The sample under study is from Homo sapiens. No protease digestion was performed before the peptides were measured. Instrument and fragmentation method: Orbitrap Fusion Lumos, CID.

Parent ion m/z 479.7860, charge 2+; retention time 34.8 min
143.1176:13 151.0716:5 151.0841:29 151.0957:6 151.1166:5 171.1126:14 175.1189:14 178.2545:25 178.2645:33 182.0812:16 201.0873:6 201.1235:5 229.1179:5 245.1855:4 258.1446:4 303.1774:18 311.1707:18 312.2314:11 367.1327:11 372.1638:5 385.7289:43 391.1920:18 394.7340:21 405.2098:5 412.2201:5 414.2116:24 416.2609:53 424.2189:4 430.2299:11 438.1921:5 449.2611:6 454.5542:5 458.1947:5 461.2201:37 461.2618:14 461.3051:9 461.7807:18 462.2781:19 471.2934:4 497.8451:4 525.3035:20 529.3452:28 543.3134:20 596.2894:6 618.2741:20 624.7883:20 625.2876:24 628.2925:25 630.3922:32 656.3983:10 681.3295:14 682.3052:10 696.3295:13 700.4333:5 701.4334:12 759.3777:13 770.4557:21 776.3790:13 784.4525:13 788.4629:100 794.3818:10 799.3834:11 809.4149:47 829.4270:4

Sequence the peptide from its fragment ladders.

Precursor (2+) at m/z 479.7860: neutral mass 957.557 Da.

Starting from water plus a proton (19.018), the y series reads from the C-terminus:
y1 175.1189: +156.1011 = R
y2 303.1774: +128.0585 = Q
y3 416.2609: +113.0835 = L/I
y4 529.3452: +113.0843 = L/I
y5 630.3922: +101.0470 = T
y6 701.4334: +71.0412 = A
y7 788.4629: +87.0295 = S
Spacing between the final y ion and MH+: 170.10 = a gap (could be A + V, or G + L/I, in either order)

b series, read from the N-terminus, beginning at a proton (1.007):
b2 171.1126: +170.1053 = a gap (could be A + V, or G + L/I, in either order)
b3 258.1446: +87.0320 = S
b5 430.2299: +172.0853 = a gap (could be A + T, in either order)
b6 543.3134: +113.0835 = L/I
b7 656.3983: +113.0849 = L/I
b8 784.4525: +128.0542 = Q
From the final b ion to the whole peptide (MH+ minus water): 156.10 = R

Sequence with mass gaps: [170.1053]SATLLQR. L = Leu or Ile.

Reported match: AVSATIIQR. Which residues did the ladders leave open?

Gap 170.1053 -> AV (170.106)
Peptide mass: 957.561 Da (calculated).

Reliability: 0.99
Assignments:
- 143.1176: a2
- 171.1126: b2
- 175.1189: y1
- 258.1446: b3
- 303.1774: y2
- 311.1707: b4-18
- 385.7289: y7-18^2
- 394.7340: y7^2
- 412.2201: b5-18
- 416.2609: y3
- 430.2299: b5
- 525.3035: b6-18
- 529.3452: y4
- 543.3134: b6
- 630.3922: y5
- 656.3983: b7
- 701.4334: y6
- 770.4557: y7-18
- 784.4525: b8
- 788.4629: y7